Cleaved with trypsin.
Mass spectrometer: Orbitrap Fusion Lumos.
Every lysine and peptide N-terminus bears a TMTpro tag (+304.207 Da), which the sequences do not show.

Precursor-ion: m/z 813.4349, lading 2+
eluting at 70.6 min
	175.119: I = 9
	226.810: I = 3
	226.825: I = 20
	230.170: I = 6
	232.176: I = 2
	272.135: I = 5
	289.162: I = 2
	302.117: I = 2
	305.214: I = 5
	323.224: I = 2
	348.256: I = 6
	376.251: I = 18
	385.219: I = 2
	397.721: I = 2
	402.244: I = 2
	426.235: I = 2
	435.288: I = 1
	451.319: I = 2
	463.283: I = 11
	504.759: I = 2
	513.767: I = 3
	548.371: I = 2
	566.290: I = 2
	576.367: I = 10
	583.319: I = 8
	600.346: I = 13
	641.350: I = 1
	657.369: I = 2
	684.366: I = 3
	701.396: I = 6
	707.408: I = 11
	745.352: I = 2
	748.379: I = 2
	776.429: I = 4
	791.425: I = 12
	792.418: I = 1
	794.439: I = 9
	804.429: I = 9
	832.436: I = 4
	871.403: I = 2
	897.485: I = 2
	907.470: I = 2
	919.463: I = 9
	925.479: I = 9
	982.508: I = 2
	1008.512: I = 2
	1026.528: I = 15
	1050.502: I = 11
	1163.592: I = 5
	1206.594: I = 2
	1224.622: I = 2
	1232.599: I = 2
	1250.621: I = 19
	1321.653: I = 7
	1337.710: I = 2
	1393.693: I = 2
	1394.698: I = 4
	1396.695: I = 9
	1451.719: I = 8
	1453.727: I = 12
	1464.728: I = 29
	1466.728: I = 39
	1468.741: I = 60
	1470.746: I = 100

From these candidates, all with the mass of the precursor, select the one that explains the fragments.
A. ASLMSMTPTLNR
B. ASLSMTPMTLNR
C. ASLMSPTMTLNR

Chosen: A (ASLMSMTPTLNR).

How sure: 99%
Fragment annotation:
y1	175.119
y2-17	272.135
y2	289.162
intact tag	305.214
a1	348.256
b1	376.251
y3-17	385.219
y3	402.244
PTLN internal	426.235
a2	435.288
b2	463.283
a3	548.371
b3	576.367
y5-17	583.319
y5	600.346
y6-17	684.366
y6	701.396
b4	707.408
b5-18	776.429
b5	794.439
p-18^2	804.429
y7	832.436
a6	897.485
b6-18	907.470
y8	919.463
b6	925.479
b7-18	1008.512
b7	1026.528
y9	1050.502
y10	1163.592
b9	1224.622
y11	1250.621
b10	1337.710